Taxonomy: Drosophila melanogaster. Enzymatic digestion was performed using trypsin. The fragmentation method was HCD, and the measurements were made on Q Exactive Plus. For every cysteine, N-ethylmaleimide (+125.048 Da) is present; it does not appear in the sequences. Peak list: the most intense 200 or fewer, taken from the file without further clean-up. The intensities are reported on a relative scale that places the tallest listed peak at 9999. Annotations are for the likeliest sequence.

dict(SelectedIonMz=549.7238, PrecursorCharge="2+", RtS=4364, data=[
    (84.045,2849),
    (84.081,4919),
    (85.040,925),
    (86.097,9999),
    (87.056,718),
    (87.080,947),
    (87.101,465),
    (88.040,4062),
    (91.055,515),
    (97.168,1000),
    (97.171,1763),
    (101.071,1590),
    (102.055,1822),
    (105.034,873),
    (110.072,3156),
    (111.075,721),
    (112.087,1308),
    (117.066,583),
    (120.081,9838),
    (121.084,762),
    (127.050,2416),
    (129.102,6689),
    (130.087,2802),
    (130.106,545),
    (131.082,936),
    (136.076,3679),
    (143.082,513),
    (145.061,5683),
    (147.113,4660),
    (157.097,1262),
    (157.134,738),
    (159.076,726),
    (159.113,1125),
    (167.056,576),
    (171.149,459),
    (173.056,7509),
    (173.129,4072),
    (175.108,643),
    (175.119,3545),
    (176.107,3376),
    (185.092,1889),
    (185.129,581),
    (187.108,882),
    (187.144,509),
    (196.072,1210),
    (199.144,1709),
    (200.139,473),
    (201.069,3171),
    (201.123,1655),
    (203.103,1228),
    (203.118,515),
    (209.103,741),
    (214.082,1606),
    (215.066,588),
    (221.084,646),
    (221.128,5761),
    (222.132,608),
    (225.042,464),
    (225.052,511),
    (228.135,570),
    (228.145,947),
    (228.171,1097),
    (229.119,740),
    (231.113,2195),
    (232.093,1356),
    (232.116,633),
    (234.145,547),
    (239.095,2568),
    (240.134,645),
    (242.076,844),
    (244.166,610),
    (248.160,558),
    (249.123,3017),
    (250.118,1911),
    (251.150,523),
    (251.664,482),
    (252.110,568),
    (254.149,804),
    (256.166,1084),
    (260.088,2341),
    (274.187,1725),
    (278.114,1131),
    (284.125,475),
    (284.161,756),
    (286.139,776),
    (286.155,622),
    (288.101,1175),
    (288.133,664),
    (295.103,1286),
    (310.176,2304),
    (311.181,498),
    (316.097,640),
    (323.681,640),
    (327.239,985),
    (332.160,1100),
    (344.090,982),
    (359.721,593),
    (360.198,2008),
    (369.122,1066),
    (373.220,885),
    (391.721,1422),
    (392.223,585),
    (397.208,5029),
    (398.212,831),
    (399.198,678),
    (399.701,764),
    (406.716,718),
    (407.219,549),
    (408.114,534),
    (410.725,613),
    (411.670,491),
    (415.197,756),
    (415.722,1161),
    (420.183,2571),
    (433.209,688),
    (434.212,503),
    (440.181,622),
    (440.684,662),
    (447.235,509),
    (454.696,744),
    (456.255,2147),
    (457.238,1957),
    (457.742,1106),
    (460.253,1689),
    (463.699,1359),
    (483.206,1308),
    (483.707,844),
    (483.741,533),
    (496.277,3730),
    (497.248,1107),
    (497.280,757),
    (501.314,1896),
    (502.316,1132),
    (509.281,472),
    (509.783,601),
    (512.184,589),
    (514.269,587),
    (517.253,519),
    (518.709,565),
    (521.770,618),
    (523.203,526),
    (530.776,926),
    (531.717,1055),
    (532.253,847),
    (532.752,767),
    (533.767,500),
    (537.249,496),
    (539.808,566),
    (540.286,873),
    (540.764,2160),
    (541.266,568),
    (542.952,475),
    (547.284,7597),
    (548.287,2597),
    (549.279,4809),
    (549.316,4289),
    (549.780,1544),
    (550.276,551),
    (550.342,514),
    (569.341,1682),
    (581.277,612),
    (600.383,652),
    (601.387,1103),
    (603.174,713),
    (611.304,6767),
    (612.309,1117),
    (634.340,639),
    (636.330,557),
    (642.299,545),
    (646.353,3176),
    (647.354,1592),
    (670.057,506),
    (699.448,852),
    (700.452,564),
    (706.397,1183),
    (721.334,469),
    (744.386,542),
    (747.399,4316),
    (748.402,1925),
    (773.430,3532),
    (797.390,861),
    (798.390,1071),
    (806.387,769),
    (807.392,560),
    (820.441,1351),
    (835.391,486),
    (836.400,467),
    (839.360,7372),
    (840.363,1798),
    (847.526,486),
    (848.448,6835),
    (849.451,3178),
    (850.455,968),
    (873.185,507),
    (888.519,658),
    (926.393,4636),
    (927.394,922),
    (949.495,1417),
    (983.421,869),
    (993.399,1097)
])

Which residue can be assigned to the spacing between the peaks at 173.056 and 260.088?
Measured gap 87.032 versus residue mass 87.032: a match to serine (S).

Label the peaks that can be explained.
  147.113 y1+ +K
  310.176 y2+ +Y
  397.208 y3+ +S
  496.277 y4+ +V
  611.304 y5+ +D
  839.360 y6+ +C
  420.183 y6++
  926.393 y7+ +S
  463.699 y7++
  983.421 y8+ +G
  173.056 b2+ +DG
  260.088 b3+ +S
  603.174 b5+ +CD
  129.102 y1-H2O+
  130.087 y1-NH3+
  411.670 y6-NH3++
  454.696 y7-H2O++
  483.206 y8-H2O++
  242.076 b3-H2O+
  88.040 a1+
  145.061 a2+
  232.093 a3+
  84.081 K-NH3 immonium
  136.076 Y immonium
  130.106 y1-H2O+ isotope
  311.181 y2+ isotope
  398.212 y3+ isotope
  483.707 y8-H2O++ isotope
  497.280 y4+ isotope
  612.309 y5+ isotope
  840.363 y6+ isotope
  927.394 y7+ isotope

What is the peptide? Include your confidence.
DGSCDVSYK (confident, 99%)
Another precursor seems to contribute: FTTTVSGEVR, charge 2, m/z 548.78; its peaks: y1+ 175.119, b2+ 249.123, y2+ 274.187, y4+ 460.253, y5+ 547.284, y6+ 646.353, y7+ 747.399, y8+ 848.448, y9+ 949.495